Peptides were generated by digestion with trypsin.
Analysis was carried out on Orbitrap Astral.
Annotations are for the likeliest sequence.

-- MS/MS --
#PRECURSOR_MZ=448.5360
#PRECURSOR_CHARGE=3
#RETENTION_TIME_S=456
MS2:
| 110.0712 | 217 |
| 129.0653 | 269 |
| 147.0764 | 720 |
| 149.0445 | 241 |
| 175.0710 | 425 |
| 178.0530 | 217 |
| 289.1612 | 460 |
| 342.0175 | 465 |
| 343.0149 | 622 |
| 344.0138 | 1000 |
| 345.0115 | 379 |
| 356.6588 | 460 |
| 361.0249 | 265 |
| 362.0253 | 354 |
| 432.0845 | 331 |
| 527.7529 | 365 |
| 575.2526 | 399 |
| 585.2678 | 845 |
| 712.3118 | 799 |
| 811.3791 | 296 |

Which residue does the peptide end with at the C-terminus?
Arginine [R].

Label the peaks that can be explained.
289.1612 y2+ +NR, 575.2526 y5+ +NGD, 712.3118 y6+ +H, 356.6588 y6++, 811.3791 y7+ +V, 527.7529 y10++ +GSV, 585.2678 y11++ +D, 175.0710 b2+ +SS, 147.0764 a2+, 110.0712 imm. H

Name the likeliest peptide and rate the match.
SSDGSVVHNGDNR
Estimated probability: 0.99

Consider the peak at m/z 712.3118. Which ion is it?
The m/z 712.3118 peak is y6+, meaning the last 6 residues (HNGDNR), charge 1+.

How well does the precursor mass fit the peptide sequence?
Since the calculated m/z is 448.5360, the error works out to 0.0 ppm.

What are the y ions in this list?
y2, y5, y6, y7, y10 and y11.